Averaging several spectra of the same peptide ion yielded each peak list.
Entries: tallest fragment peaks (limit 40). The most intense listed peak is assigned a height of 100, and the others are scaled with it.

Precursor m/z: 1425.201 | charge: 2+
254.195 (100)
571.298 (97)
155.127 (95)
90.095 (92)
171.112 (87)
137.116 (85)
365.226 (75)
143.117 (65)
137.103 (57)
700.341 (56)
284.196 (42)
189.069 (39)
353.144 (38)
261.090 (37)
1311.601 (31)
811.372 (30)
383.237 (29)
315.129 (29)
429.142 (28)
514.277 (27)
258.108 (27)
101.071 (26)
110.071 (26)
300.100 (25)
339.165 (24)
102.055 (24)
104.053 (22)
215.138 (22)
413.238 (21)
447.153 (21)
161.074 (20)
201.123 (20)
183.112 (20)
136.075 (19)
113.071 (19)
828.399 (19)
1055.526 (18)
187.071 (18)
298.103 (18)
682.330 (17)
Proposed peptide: AVIESENSAER[Label:13C(6)15N(4)]DQLLENLQEGMEVK[Label:13C(6)15N(2)]
Posterior probability: 99%
Mods: a heavy SILAC label on R11 and a heavy SILAC label on K25
Chemical formula: C105[13C]12H195N27[15N]6O46S
Matched intensity: 74%
Protein: Small ribosomal subunit protein bS1 (rpsA, P0AG67)
Protein positions: 172-196
Species: Escherichia coli
Order not shown by the fragments: A1-V2, S5-D12, Q13-E16, N17-L18
Peak identities: 254.195 (y2), 571.298 (y5), 155.127 (y1), 171.112 (b2), 137.116 (y1-H2O), 365.226 (y3-H2O), 143.117 (a2), 700.341 (y6), 284.196 (b3), 189.069 (int GM), 261.090 (int ME), 1311.601 (b12), 811.372 (y7-NH3), 383.237 (y3), 315.129 (int QEG), 514.277 (y4), 258.108 (int QE), 101.071 (Q immonium), 102.055 (E immonium), 104.053 (M immonium), 413.238 (b4), 447.153 (int EGME), 161.074 (int GM-CO), 828.399 (y7), 1055.526 (y9), 187.071 (int EG), 682.330 (y6-H2O)

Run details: The sample derives from Escherichia coli. The fragmentation method was HCD.